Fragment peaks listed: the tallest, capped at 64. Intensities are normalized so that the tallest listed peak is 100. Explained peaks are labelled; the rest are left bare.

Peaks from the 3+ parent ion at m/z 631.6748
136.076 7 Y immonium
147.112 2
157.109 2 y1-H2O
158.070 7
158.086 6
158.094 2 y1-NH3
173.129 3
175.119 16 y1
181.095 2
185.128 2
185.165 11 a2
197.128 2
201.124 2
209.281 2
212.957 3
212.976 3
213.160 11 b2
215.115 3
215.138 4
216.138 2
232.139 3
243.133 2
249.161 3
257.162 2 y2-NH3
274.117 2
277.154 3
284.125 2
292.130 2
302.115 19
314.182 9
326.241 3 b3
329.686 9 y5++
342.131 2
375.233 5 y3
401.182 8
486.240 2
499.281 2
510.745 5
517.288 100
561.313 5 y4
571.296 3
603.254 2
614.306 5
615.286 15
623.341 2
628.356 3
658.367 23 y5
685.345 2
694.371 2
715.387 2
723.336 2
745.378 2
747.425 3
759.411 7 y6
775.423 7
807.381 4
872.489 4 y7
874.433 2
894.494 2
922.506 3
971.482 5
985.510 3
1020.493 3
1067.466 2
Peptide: IVLYQTDTSLTPWTVR (99%)
PTMs: none; Calculated mass: 1892.0044 Da; Mass error: -0.9 ppm; Intensity explained: 27%; Bonds covered: 8 of 15; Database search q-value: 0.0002; Stretches of unproven order: I1-V2, Y4-S9, T14-V15

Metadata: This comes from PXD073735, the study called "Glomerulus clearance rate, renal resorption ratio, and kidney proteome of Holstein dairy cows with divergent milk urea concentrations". Sample species: Bos taurus. The sample: strain: German Holstein; material: kidney cortex and medulla; medium: total mixed ration, 15% crude protein. Protease used: trypsin. Recorded on Q Exactive HF.